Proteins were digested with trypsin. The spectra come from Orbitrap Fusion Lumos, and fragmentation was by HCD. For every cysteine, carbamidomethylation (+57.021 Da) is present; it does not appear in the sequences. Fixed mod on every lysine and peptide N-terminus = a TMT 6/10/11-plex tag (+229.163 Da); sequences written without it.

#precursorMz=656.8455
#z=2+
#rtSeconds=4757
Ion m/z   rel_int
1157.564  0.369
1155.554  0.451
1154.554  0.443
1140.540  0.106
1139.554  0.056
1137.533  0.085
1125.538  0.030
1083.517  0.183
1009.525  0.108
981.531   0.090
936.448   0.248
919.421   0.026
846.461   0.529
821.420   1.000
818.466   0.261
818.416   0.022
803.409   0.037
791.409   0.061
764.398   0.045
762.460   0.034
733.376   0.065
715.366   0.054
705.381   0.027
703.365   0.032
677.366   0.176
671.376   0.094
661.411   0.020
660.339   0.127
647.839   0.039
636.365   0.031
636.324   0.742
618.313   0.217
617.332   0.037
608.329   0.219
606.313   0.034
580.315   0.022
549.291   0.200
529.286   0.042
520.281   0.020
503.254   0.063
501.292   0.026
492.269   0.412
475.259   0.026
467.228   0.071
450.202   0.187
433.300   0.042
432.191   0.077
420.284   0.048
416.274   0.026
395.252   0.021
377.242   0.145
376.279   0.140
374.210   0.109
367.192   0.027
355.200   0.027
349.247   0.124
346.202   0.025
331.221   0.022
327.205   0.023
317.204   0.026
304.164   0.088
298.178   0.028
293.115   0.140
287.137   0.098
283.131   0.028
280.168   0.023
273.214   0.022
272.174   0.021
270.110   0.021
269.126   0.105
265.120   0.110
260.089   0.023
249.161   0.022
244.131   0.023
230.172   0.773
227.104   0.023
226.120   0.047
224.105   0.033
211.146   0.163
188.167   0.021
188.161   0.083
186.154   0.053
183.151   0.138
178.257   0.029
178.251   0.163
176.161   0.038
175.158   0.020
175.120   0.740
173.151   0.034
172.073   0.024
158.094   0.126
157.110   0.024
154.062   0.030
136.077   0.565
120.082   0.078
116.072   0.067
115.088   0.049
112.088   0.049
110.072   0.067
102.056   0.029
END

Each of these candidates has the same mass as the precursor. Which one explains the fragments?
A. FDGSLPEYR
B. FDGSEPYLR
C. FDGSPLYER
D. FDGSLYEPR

FDGSPLYER, labeled C. Count of matched b and y ions: 11 for A, 9 for B, 15 for C and 10 for D.

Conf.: secure
Peak labels: 821.42 [y7], 230.17 [cleaved tag], 636.32 [b4], 175.12 [y1], 136.08 [imm Y], 846.46 [b6], 492.27 [b2], 818.47 [a6], 936.45 [y8], 608.33 [a4], 618.31 [b4-H2O], 549.29 [b3], 450.20 [y3-NH3], 677.37 [y5], 211.15 [internal PL], 377.24 [b1], 293.12 [internal YE], 183.15 [internal PL-CO], 660.34 [y5-NH3], 158.09 [y1-NH3], 349.25 [a1], 265.12 [internal YE-CO], 374.21 [internal PLY], 1009.53 [b7], 287.14 [y2-NH3], 981.53 [a7], 304.16 [y2], 120.08 [imm F], 467.23 [y3], 733.38 [b5], 503.25 [internal PLYE], 715.37 [b5-H2O], 112.09 [imm R-NH3], 764.40 [y6], 647.84 [parent-H2O++], 803.41 [y7-H2O], 102.06 [imm E], 298.18 [internal SPL], 355.20 [internal GSPL], 705.38 [a5], 919.42 [y8-NH3], 157.11 [y1-H2O], 280.17 [internal SPL-H2O], 260.09 [internal DGS], 580.32 [y4]